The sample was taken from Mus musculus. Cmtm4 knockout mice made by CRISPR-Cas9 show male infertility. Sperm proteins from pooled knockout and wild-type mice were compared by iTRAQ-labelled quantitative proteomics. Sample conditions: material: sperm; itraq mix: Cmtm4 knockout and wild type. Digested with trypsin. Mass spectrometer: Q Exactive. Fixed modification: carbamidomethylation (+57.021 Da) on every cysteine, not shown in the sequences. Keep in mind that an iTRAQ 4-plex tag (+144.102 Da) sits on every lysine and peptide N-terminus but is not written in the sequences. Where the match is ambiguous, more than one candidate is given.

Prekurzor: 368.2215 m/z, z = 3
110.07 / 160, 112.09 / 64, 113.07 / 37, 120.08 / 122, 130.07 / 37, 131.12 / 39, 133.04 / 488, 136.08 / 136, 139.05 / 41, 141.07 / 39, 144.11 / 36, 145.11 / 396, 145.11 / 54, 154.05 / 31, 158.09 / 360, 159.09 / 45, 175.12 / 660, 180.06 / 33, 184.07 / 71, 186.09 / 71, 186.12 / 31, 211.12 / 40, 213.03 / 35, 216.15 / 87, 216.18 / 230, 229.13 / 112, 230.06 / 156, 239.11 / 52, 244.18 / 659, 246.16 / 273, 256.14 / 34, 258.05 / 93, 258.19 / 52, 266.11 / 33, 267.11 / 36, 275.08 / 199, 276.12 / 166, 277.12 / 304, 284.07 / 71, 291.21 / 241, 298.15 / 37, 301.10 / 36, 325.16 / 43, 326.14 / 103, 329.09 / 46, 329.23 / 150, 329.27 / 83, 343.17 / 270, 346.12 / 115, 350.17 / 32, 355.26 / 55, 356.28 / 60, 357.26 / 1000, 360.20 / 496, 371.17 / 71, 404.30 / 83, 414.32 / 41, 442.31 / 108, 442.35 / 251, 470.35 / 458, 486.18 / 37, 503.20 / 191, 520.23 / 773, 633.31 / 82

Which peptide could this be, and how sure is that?
VLLLCNAR (very high, 99%)

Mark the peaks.
imm(R-NH3)	112.09
imm(C(cam))	133.04
tag ion	145.11
y1-NH3	158.09
y1	175.12
int NA	186.09
a1	216.18
y2-NH3	229.13
b1	244.18
y2	246.16
int CN	275.08
a2	329.27
y3-NH3	343.17
int CNA	346.12
b2	357.26
y3	360.20
a3	442.35
b3	470.35
y4-NH3	503.20
y4	520.23
y5	633.31